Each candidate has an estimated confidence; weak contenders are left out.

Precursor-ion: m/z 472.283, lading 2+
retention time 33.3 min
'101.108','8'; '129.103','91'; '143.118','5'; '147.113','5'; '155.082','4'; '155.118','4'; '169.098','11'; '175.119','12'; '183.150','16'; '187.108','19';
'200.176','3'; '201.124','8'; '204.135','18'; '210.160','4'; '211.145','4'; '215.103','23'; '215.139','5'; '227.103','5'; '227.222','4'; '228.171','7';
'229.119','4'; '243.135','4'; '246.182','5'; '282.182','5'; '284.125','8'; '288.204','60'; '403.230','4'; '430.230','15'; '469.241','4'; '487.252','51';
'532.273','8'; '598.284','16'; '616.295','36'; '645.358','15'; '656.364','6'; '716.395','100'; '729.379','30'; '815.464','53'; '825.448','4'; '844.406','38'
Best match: KVAIEDLR
ID confidence: firm, 99%
Modifications: none | Backbone bonds with an ion: 7 of 7 | Measured neutral mass: 942.551 Da
Peak assignments:
175.119,y1
288.204,y2
403.230,y3
532.273,y4
645.358,y5
716.395,y6
815.464,y7
228.171,b2
656.364,b6
210.160,b2-H2O
211.145,b2-NH3
282.182,b3-NH3
101.108,a1
200.176,a2
201.124,int. DL-CO
215.139,int. IE-CO
229.119,int. DL
243.135,int. IE
Probably co-isolated: VDIEGPEGK/2 at m/z 472.24, with y1 147.113, y2 204.135, b2 215.103, y4 430.230, y5 487.252, y6 616.295, y7 729.379, y8 844.406

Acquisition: Sample origin: Danio rerio. Anti-GFP agarose immunoprecipitation from oocyte or embryo lysates, on-bead tryptic digestion; nanoLC (PepMap C18, 120 min gradient) on Orbitrap Exploris 480 or Orbitrap Eclipse with FAIMS, data-dependent acquisition. Cleaved with trypsin. Peptides were fragmented with HCD.